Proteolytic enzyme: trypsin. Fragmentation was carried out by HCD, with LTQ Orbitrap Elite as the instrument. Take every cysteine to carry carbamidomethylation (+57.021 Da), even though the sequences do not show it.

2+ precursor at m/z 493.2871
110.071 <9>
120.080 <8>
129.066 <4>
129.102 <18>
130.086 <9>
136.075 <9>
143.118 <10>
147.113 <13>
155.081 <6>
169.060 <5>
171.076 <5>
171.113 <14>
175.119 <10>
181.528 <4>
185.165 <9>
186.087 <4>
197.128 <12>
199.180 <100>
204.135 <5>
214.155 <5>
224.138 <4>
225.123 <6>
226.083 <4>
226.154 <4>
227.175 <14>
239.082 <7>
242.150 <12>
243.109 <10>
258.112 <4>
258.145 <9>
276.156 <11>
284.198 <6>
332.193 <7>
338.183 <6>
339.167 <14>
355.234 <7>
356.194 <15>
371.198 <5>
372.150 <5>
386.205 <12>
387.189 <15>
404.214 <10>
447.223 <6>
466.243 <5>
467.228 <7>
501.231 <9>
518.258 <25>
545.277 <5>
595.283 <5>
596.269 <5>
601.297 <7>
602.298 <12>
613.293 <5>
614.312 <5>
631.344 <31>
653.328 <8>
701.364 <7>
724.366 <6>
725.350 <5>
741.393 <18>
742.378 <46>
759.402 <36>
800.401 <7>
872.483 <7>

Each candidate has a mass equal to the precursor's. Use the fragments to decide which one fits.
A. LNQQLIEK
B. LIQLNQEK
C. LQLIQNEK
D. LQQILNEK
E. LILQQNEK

The peptide is LIQLNQEK (B). The number of matched b and y ions is 4 for A, 9 for B, 7 for C, 4 for D and 6 for E.

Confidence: almost certain
Peaks accounted for:
m/z 129.102: y(1)-H2O
m/z 130.086: y(1)-NH3
m/z 147.113: y(1)
m/z 199.180: a(2)
m/z 214.155: int. IQ-CO
m/z 227.175: b(2)
m/z 242.150: int. IQ
m/z 243.109: int. NQ
m/z 258.145: y(2)-H2O
m/z 276.156: y(2)
m/z 355.234: b(3)
m/z 356.194: int. QLN
m/z 371.198: y(6)-H2O^2
m/z 372.150: int. NQE
m/z 386.205: y(3)-H2O
m/z 387.189: y(3)-NH3
m/z 404.214: y(3)
m/z 501.231: y(4)-NH3
m/z 518.258: y(4)
m/z 614.312: y(5)-NH3
m/z 631.344: y(5)
m/z 741.393: y(6)-H2O
m/z 742.378: y(6)-NH3
m/z 759.402: y(6)
m/z 872.483: y(7)